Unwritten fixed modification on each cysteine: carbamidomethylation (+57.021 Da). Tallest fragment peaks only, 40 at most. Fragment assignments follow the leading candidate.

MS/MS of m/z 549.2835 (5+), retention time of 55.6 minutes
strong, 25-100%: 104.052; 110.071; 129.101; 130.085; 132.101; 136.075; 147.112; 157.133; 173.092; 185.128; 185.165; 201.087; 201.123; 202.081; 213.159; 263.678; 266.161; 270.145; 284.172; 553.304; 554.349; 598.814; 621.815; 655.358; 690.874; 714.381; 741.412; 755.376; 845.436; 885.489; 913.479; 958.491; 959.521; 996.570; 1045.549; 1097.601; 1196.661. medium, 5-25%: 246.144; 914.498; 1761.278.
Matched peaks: 104.052 is Imm-M, 110.071 is Imm-H, 129.101 is y1-H2O, 130.085 is y1-NH3, 147.112 is y1, 157.133 is internal AI-CO, 173.092 is internal TA, 185.128 is internal AI, 201.087 is internal AE, 201.123 is internal LS, 202.081 is internal SN, 266.161 is y2-H2O, 284.172 is y2, 554.349 is b5, 598.814 is y10++, 621.815 is b11-H2O++, 655.358 is y11++, 690.874 is y12++, 714.381 is b6, 958.491 is b8, 1045.549 is b9
Matches: {"VQRAVCMLSNTTAIAEAWARLDHK picked at isotope +1": "65%", "VQRAVCMLSN[+0.9840]TTAIAEAWARLDHK": "20%"}
A deamidated peptide is hard to tell from a heavier isotope of the unmodified one.
Measured neutral mass: 2741.381 Da (M+1 peak)

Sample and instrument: Taxon: Homo sapiens. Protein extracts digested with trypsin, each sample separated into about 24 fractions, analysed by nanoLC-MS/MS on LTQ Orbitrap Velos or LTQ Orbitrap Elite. Proteins were cut into peptides with trypsin. Fragmentation was carried out by HCD.